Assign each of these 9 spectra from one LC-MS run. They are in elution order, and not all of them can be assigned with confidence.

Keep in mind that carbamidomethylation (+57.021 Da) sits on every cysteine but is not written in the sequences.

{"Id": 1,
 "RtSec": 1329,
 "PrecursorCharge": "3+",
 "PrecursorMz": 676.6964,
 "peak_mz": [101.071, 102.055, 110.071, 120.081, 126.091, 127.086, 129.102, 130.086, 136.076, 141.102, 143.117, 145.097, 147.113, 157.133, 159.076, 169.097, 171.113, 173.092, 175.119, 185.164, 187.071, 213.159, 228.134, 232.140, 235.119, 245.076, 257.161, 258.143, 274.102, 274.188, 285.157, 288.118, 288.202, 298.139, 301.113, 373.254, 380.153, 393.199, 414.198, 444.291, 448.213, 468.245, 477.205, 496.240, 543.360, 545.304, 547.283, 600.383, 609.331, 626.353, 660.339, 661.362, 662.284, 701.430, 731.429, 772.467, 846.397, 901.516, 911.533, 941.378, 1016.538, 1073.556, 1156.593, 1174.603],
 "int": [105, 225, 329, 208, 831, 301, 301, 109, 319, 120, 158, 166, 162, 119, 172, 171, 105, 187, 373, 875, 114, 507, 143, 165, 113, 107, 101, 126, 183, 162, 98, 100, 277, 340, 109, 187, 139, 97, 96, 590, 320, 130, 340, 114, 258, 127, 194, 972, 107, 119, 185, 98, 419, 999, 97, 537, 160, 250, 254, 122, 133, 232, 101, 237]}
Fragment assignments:
175.12 y1 +R
274.19 y2 +V
373.25 y3 +V
444.29 y4 +A
543.36 y5 +V
600.38 y6 +G
701.43 y7 +T
772.47 y8 +A
901.52 y9 +E
1016.54 y10 +D
1073.56 y11 +G
1174.60 y12 +T
213.16 b2 +VL
626.35 b6
257.16 y2-NH3
1156.59 y12-H2O
496.24 b5-NH3
609.33 b6-NH3
185.16 a2
145.10 AT-CO internal
159.08 TG internal
171.11 LG internal
173.09 AT internal
187.07 EG internal
228.13 NL internal
245.08 DE internal
258.14 TGV internal
274.10 TGD internal
285.16 GNL internal
301.11 EGN internal
414.20 LEGN internal
102.06 immonium E
126.09 immonium K(ac)-NH3
143.12 immonium K(ac)
Suggested sequence: VLEGNLGK(ac)TGDEATGVAVVR as its M+1 isotope
Est. probability: 99%
Lower-ranked matches: none

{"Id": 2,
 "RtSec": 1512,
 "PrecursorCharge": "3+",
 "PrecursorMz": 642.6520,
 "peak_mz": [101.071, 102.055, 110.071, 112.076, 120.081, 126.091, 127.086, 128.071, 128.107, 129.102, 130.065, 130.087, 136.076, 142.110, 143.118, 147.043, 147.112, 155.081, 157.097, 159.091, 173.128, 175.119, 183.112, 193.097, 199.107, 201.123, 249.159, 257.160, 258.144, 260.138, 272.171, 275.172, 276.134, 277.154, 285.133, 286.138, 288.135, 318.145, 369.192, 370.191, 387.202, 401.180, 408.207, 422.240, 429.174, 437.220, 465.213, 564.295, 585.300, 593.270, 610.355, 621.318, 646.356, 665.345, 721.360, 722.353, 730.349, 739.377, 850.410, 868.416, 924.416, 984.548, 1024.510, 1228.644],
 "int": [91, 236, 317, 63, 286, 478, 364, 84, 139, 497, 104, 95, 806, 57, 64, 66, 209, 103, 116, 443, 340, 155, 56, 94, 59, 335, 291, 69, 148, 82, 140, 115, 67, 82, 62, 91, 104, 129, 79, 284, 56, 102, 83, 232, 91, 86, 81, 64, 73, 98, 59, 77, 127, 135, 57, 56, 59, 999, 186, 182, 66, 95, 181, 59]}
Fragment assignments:
147.11 y1 +K
275.17 y2 +Q
422.24 y3 +F
585.30 y4 +Y
739.38 y6 +PG
370.19 y6(2+)
868.42 y7 +E
1024.51 y9 +GV
201.12 b2 +VT
387.20 b3 +W
129.10 y1-H2O
130.09 y1-NH3
257.16 y2-H2O
258.14 y2-NH3
722.35 y6-NH3
850.41 y7-H2O
183.11 b2-H2O
369.19 b3-H2O
173.13 a2
127.09 PG-CO internal
155.08 PG internal
157.10 GV internal
260.14 TW-CO internal
276.13 FQ internal
286.14 GVE internal
288.14 TW internal
318.15 PGY internal
465.21 PGYF internal
593.27 PGYFQ internal
101.07 immonium Q
102.06 immonium E
120.08 immonium F
126.09 immonium K(ac)-NH3
136.08 immonium Y
143.12 immonium K(ac)
159.09 immonium W
Suggested sequence: VTWTADGK(ac)GVEPGYFQK as its M+1 isotope
Est. probability: 99%
Lower-ranked matches: none

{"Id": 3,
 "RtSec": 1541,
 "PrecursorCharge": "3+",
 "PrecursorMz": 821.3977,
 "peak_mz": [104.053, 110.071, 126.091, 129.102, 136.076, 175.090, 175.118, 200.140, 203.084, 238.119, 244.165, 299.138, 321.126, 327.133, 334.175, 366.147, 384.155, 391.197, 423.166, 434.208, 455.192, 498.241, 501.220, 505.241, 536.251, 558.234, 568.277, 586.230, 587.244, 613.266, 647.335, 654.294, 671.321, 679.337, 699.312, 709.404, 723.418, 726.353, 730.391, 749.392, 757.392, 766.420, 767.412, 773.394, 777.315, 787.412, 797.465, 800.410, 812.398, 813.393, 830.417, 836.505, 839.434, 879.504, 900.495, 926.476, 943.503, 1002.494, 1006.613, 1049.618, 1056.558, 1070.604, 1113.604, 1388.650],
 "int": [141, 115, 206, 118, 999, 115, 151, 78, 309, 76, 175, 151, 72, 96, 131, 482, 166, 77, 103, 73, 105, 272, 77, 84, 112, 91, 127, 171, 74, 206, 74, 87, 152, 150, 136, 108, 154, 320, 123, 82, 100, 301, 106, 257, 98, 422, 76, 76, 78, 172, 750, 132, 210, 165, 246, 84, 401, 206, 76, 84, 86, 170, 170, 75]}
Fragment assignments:
175.12 y1 +R
498.24 y4 +GHE
613.27 y5 +D
726.35 y6 +L
839.43 y7 +L
1002.49 y8 +Y
1388.65 y12
104.05 immonium M
110.07 immonium H
126.09 immonium K(ac)-NH3
136.08 immonium Y
Suggested sequence: ETGK(ac)TYHITPGTMYLLDGHER as its M+1 isotope
Est. probability: 90%
Lower-ranked matches: none

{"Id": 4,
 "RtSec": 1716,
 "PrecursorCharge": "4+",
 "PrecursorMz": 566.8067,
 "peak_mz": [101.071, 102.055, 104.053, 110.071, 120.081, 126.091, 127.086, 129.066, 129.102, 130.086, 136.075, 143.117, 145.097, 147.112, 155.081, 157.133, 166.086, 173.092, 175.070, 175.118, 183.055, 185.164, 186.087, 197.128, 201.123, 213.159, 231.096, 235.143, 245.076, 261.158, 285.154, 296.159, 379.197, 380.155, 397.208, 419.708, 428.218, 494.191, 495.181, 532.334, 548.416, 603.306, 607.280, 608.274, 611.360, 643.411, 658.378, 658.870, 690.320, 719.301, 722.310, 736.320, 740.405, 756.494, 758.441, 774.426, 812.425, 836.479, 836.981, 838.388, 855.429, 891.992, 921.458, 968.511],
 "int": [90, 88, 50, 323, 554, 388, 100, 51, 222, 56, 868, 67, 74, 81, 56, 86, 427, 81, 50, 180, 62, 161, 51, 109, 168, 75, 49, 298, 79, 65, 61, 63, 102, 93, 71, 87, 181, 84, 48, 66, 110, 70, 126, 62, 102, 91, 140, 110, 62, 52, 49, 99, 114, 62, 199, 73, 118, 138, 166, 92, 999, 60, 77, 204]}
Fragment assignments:
175.12 y1 +R
643.41 y5
756.49 y6 +I
532.33 y8(2+) +K(ac)H
658.38 y10(2+) +HD
758.44 y12(2+) +SI
836.48 y14(2+) +GV
891.99 y15-NH3(2+)
235.14 a2
285.15 QGV internal
494.19 YN(deam)SQ internal
101.07 immonium Q
102.06 immonium E
110.07 immonium H
126.09 immonium K(ac)-NH3
136.08 immonium Y
143.12 immonium K(ac)
836.98 y14(2+) isotope
Suggested sequence: VYN(deam)SQGVSIHDK(ac)HIEIIIR
Est. probability: 60%
Lower-ranked matches: VYNSQ(deam)GVSIHDK(ac)HIEIIIR 10%

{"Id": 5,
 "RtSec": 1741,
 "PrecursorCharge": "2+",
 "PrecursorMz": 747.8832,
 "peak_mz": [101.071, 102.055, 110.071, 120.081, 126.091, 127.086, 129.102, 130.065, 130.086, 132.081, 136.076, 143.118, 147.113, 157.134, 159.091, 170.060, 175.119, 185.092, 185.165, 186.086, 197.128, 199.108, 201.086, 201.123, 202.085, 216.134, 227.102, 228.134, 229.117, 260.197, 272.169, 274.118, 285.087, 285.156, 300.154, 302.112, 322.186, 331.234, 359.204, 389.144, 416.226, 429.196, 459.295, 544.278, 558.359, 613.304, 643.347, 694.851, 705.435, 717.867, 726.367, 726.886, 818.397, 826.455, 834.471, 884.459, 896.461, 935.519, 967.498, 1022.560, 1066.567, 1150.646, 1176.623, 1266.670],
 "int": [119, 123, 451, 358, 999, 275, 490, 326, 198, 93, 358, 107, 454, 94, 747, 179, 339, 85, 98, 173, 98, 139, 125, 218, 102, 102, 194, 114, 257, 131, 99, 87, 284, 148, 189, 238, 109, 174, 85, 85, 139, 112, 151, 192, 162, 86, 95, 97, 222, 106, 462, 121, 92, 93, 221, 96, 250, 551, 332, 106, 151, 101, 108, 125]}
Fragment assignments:
147.11 y1 +K
260.20 y2 +I
331.23 y3 +A
459.30 y4 +Q
558.36 y5 +V
705.44 y6 +F
834.47 y7 +E
935.52 y8 +T
302.11 b2 +WD
389.14 b3 +S
129.10 y1-H2O
130.09 y1-NH3
274.12 a2
101.07 immonium Q
102.06 immonium E
120.08 immonium F
126.09 immonium K(ac)-NH3
143.12 immonium K(ac)
159.09 immonium W
Suggested sequence: WDSK(ac)TEFVQAIK as its M+1 isotope
Est. probability: 90%
Lower-ranked matches: none

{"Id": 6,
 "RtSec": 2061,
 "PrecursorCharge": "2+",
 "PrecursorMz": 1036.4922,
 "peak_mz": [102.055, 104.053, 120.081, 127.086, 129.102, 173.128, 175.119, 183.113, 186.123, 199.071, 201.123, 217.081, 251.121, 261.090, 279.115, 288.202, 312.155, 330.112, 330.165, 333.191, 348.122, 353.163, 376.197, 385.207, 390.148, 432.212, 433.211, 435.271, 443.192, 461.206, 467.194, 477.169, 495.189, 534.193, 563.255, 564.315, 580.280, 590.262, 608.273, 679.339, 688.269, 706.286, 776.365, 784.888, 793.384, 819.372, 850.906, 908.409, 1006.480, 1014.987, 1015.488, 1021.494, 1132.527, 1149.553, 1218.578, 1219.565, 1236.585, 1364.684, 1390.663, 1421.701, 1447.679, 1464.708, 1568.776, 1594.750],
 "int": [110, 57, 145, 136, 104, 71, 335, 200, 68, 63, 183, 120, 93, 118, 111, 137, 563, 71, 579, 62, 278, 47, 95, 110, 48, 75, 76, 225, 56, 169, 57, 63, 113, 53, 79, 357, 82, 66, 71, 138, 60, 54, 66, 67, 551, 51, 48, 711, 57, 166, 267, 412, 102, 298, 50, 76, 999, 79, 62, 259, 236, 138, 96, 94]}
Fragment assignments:
175.12 y1 +R
288.20 y2 +L
435.27 y3 +F
564.32 y4 +E
679.34 y5 +D
793.38 y6 +N
908.41 y7 +D
1021.49 y8 +I
1149.55 y9 +Q
1236.59 y10 +S
1464.71 y12 +GK(carb)
201.12 b2 +LS
330.17 b3 +E
461.21 b4 +M
608.27 b5 +F
1132.53 y9-NH3
1218.58 y10-H2O
1219.57 y10-NH3
1390.66 y11-NH3
1447.68 y12-NH3
1594.75 y13-NH3
183.11 b2-H2O
312.16 b3-H2O
443.19 b4-H2O
590.26 b5-H2O
173.13 a2
433.21 a4
580.28 a5
199.07 SE-H2O internal
217.08 SE internal
251.12 MF-CO internal
261.09 EM internal
279.12 MF internal
330.11 SEM-H2O internal
348.12 SEM internal
376.20 FGK(carb) internal
495.19 SEMF internal
102.06 immonium E
104.05 immonium M
120.08 immonium F
Suggested sequence: LSEMFGK(carb)SQIDNDEFLR
Est. probability: 90%
Lower-ranked matches: none

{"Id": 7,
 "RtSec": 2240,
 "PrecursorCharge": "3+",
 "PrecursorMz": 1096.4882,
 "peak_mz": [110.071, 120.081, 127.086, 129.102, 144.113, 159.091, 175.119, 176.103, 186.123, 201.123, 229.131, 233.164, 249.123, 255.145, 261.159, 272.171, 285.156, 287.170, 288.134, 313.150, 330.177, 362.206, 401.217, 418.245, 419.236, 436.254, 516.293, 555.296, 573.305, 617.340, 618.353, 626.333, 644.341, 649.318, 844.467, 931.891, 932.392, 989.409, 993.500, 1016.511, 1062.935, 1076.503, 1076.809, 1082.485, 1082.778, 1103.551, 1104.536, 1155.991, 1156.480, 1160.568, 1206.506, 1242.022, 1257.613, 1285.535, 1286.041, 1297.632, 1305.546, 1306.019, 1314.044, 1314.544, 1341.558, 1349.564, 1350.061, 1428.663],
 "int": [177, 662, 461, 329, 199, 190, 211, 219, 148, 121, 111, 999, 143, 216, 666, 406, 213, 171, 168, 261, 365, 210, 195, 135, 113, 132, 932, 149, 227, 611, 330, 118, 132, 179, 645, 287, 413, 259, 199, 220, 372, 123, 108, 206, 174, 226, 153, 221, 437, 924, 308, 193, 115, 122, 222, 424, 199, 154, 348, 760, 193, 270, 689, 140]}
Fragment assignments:
175.12 y1 +R
272.17 y2 +P
516.29 y4 +PF
617.34 y5 +T
844.47 y7 +NI
1016.51 y9 +GD
1103.55 y10 +S
1160.57 y11 +G
1297.63 y12 +H
649.32 y12(2+)
1428.66 y13 +M
931.89 y16(2+) +CNC
989.41 y17(2+) +D
1062.94 y18(2+) +F
1155.99 y19(2+) +W
1206.51 y20(2+) +T
1242.02 y21(2+) +A
1285.54 y22(2+) +S
1314.04 y23(2+) +G
1349.56 y24(2+) +A
261.16 b2 +LF
362.21 b3 +T
255.15 y2-NH3
1305.55 y23-NH3(2+)
401.22 b4-H2O
233.16 a2
249.12 FT internal
288.13 TW internal
110.07 immonium H
120.08 immonium F
159.09 immonium W
932.39 y16(2+) isotope
1286.04 y22(2+) isotope
1314.54 y23(2+) isotope
1350.06 y24(2+) isotope
Suggested sequence: LFTGK(ac)AGSATWFDCNCMHGSGDNITPFPR as its M+1 isotope
Est. probability: 99%
Lower-ranked matches: none

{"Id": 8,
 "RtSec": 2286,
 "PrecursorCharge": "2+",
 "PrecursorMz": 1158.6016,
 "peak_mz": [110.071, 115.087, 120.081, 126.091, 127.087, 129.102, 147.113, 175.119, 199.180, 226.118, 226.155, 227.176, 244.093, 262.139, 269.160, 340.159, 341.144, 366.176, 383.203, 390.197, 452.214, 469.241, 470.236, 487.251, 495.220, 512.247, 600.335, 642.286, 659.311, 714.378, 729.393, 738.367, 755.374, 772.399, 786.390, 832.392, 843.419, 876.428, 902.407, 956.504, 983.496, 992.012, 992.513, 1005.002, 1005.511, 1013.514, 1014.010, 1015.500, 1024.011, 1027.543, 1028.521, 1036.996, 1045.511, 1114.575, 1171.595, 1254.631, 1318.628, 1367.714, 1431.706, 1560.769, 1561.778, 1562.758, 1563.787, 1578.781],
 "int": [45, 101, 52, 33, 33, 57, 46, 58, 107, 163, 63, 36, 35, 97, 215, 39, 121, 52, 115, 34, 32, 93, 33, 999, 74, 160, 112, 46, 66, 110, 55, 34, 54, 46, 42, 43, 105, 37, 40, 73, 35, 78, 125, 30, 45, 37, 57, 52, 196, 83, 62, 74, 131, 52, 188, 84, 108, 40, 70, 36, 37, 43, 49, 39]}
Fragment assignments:
147.11 y1 +K
262.14 y2 +D
390.20 y3 +Q
487.25 y4 +P
600.34 y5 +L
714.38 y6 +N
843.42 y7 +E
956.50 y8 +L
1027.54 y9 +A
1114.58 y10 +S
1171.60 y11 +G
1318.63 y12 +M(ox)
1431.71 y13 +L
1578.78 y14 +F
227.18 b2 +LI
129.10 y1-H2O
469.24 y4-H2O
1254.63 y12-CH4SO
1367.71 y13-CH4SO
1560.77 y14-H2O
199.18 a2
226.12 PQ internal
244.09 NE internal
341.14 PQD internal
120.08 immonium F
126.09 immonium K(ac)-NH3
1561.78 y14-H2O isotope
Suggested sequence: LIPK(ac)NEFLM(ox)GSALENLPQDK as its M+1 isotope
Est. probability: 85%
Lower-ranked matches: LIPK(ac)N(deam)EFLM(ox)GSALENLPQDK 15%
Deamidation and a 13C precursor both add about 1 Da.

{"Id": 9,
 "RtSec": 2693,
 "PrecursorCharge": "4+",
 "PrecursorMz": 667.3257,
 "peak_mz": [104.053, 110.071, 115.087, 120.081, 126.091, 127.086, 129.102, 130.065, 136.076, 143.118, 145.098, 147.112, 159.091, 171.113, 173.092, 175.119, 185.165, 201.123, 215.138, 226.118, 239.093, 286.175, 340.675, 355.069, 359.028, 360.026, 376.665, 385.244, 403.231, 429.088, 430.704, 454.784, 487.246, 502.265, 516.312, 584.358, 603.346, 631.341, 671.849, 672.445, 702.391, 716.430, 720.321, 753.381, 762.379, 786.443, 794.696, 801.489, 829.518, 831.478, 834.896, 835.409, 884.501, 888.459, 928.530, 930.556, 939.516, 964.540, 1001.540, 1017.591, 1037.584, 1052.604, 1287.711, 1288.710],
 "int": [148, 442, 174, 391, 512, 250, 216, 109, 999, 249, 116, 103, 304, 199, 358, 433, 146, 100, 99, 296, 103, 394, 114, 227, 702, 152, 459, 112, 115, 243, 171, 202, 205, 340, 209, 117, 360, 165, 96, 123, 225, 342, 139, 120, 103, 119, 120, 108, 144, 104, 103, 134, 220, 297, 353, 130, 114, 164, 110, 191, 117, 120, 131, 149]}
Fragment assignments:
175.12 y1 +R
403.23 y3 +LD
516.31 y4 +L
631.34 y5 +D
888.46 y7 +WA
1001.54 y8 +L
762.38 y19(3+)
430.70 b7(2+)
487.25 b8(2+) +L
720.32 b12(2+)
104.05 immonium M
110.07 immonium H
126.09 immonium K(ac)-NH3
136.08 immonium Y
143.12 immonium K(ac)
159.09 immonium W
Suggested sequence: NHEHTK(ac)ALMYGDPQLWADLLDR as its M+1 isotope
Est. probability: 98%
Lower-ranked matches: none

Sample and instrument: The sample material stems from Streptomyces coelicolor. Recorded for this sample: strain: M145; material: mycelium cells; medium: TSB with 50 mM glucose; time: log phase, 2 days. The digestion used trypsin. Note that the data were acquired on Q Exactive HF-X with HCD fragmentation.